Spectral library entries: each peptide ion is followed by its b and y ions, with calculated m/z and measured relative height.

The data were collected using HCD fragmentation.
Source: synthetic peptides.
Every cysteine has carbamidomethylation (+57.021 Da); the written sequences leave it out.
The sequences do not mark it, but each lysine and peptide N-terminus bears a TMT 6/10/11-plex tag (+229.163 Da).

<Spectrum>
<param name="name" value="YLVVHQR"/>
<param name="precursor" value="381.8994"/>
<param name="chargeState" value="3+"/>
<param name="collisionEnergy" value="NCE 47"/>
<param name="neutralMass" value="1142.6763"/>
<mzs>175.119 220.622 303.178 393.234 440.236 506.318 539.305 605.386 638.373</mzs>
<intensities>0.45 0.05 0.19 1.00 0.14 0.32 0.04 0.03 0.02</intensities>
<label>"y1" "y3(2+)" "y2" "b1" "y3" "b2" "y4" "b3" "y5"</label>
</Spectrum>

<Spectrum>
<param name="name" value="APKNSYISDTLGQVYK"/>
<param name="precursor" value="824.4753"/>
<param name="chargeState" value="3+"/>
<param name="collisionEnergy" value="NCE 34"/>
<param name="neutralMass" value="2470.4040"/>
<mzs>301.207 376.276 378.263 398.260 435.284 478.800 539.339 560.332 616.874 620.343 638.407 660.390 717.903 766.466 768.427 823.488 824.969</mzs>
<intensities>0.54 1.00 0.04 0.03 0.17 0.37 0.67 0.39 0.14 0.04 0.29 0.06 0.54 0.05 0.10 0.22 0.11</intensities>
<label>"b1" "y1" "b3(2+)" "b2" "b4(2+)" "b5(2+)" "y2" "b6(2+)" "b7(2+)" "y9(2+)" "y3" "b8(2+)" "b9(2+)" "y4" "b10(2+)" "y5" "b11(2+)"</label>
</Spectrum>

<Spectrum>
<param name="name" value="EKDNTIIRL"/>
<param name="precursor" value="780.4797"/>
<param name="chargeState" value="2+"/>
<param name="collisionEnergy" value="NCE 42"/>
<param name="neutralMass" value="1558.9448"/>
<mzs>288.203 359.213 401.287 473.274 514.371 523.798 580.340 601.377 615.419 636.882 714.932 716.471 729.462 831.498 844.489 945.541 1046.588 1159.672 1201.747</mzs>
<intensities>0.25 0.25 0.16 0.36 0.13 1.00 0.48 0.07 0.09 0.18 0.10 0.07 0.84 0.37 0.09 0.09 0.12 0.07 0.05</intensities>
<label>"y2" "b1" "y3" "b4(2+)" "y4" "b5(2+)" "b6(2+)" "y8(2+)" "y5" "b7(2+)" "b8(2+)" "b2" "y6" "b3" "y7" "b4" "b5" "b6" "y8"</label>
</Spectrum>